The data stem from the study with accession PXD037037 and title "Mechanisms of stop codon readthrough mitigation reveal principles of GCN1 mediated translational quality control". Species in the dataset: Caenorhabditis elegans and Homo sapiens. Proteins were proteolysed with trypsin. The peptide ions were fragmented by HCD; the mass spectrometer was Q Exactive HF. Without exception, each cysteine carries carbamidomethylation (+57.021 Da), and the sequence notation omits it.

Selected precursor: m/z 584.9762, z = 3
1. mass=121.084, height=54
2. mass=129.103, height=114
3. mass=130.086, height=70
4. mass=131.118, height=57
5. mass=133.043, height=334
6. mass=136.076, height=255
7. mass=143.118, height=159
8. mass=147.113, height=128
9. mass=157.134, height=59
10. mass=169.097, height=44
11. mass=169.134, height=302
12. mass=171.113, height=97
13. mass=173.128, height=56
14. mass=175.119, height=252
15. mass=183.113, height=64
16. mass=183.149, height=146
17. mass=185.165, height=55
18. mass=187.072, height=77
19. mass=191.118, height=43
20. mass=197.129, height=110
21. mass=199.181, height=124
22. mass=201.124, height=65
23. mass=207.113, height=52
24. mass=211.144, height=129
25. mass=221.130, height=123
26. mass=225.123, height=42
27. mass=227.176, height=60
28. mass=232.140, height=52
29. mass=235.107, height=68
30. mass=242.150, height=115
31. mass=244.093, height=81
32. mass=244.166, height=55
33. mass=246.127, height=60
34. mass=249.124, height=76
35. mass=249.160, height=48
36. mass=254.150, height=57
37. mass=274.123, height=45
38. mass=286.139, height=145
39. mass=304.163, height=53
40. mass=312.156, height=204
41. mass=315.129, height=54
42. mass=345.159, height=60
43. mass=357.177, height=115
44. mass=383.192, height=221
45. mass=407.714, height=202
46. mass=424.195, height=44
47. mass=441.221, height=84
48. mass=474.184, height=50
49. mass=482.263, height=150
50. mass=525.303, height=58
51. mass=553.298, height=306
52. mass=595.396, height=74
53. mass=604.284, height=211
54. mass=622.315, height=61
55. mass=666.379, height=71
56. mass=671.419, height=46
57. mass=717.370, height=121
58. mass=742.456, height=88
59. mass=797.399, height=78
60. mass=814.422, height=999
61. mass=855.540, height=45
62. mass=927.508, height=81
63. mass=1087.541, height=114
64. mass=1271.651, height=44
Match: PVDAVALCIPLYHER
Match confidence: 99%
Modifications: only the fixed ones
Elemental formula: C79H125N21O22S
Theoretical neutral mass: 1751.9029 Da
Precursor error: +2.2 ppm
Matched intensity: 72%
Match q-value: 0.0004
Protein match: Bromodomain-containing protein bet-1 (bet-1, Q95Y80)
What each peak is:
1. mass=121.084, height=54 "none"
2. mass=129.103, height=114 "none"
3. mass=130.086, height=70 "none"
4. mass=131.118, height=57 "none"
5. mass=133.043, height=334 "C(cam) immonium"
6. mass=136.076, height=255 "Y immonium"
7. mass=143.118, height=159 "internal AV-CO"
8. mass=147.113, height=128 "none"
9. mass=157.134, height=59 "none"
10. mass=169.097, height=44 "none"
11. mass=169.134, height=302 "a2"
12. mass=171.113, height=97 "internal AV"
13. mass=173.128, height=56 "none"
14. mass=175.119, height=252 "y1"
15. mass=183.113, height=64 "none"
16. mass=183.149, height=146 "internal IP-CO"
17. mass=185.165, height=55 "none"
18. mass=187.072, height=77 "internal DA"
19. mass=191.118, height=43 "none"
20. mass=197.129, height=110 "b2"
21. mass=199.181, height=124 "none"
22. mass=201.124, height=65 "none"
23. mass=207.113, height=52 "none"
24. mass=211.144, height=129 "internal IP"
25. mass=221.130, height=123 "none"
26. mass=225.123, height=42 "none"
27. mass=227.176, height=60 "none"
28. mass=232.140, height=52 "none"
29. mass=235.107, height=68 "none"
30. mass=242.150, height=115 "internal AVA"
31. mass=244.093, height=81 "none"
32. mass=244.166, height=55 "none"
33. mass=246.127, height=60 "internal LC-CO"
34. mass=249.124, height=76 "none"
35. mass=249.160, height=48 "none"
36. mass=254.150, height=57 "none"
37. mass=274.123, height=45 "internal LC"
38. mass=286.139, height=145 "internal VDA"
39. mass=304.163, height=53 "y2"
40. mass=312.156, height=204 "b3"
41. mass=315.129, height=54 "none"
42. mass=345.159, height=60 "internal ALC"
43. mass=357.177, height=115 "internal DAVA"
44. mass=383.192, height=221 "b4"
45. mass=407.714, height=202 "y6²⁺"
46. mass=424.195, height=44 "y3-NH3"
47. mass=441.221, height=84 "y3"
48. mass=474.184, height=50 "none"
49. mass=482.263, height=150 "b5"
50. mass=525.303, height=58 "a6"
51. mass=553.298, height=306 "b6"
52. mass=595.396, height=74 "none"
53. mass=604.284, height=211 "y4"
54. mass=622.315, height=61 "none"
55. mass=666.379, height=71 "b7"
56. mass=671.419, height=46 "none"
57. mass=717.370, height=121 "y5"
58. mass=742.456, height=88 "none"
59. mass=797.399, height=78 "y6-NH3"
60. mass=814.422, height=999 "y6"
61. mass=855.540, height=45 "none"
62. mass=927.508, height=81 "y7"
63. mass=1087.541, height=114 "y8"
64. mass=1271.651, height=44 "y10"